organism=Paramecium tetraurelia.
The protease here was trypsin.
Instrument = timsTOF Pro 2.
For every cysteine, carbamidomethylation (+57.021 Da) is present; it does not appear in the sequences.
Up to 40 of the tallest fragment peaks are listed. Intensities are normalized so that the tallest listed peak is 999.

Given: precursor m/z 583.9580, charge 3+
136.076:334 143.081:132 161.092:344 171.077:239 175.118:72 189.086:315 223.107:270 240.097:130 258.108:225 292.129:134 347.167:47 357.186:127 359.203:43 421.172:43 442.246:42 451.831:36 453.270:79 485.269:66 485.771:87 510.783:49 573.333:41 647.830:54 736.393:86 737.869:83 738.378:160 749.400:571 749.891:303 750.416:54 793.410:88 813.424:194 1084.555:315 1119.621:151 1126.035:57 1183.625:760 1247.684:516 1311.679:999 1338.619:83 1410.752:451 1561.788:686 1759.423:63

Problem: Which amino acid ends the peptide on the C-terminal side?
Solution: That is arginine (R).

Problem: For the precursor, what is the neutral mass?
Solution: It is 1748.852 Da, since (m/z − 1.00728) × 3 gives that value.

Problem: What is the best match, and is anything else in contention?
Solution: TSSYQVDRPPIM(ox)PSR
Reliability: high, 99%

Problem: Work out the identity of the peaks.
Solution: 1311.679: y11, 1183.625: y10, 1561.788: y13, 1247.684: y11-CH4SO, 1410.752: y12-CH4SO, 161.092: a2, 136.076: imm Y, 1084.555: y9, 189.086: b2, 171.077: b2-H2O, 258.108: b3-H2O, 813.424: y7, 1119.621: y10-CH4SO, 292.129: YQ internal, 737.869: y12²⁺, 453.270: y8-CH4SO²⁺, 175.118: y1, 485.269: y8²⁺, 647.830: y11-NH3²⁺, 421.172: b4-H2O, 359.203: y3

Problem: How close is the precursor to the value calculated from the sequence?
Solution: Against the calculated m/z of 583.9578, the error is +0.3 ppm.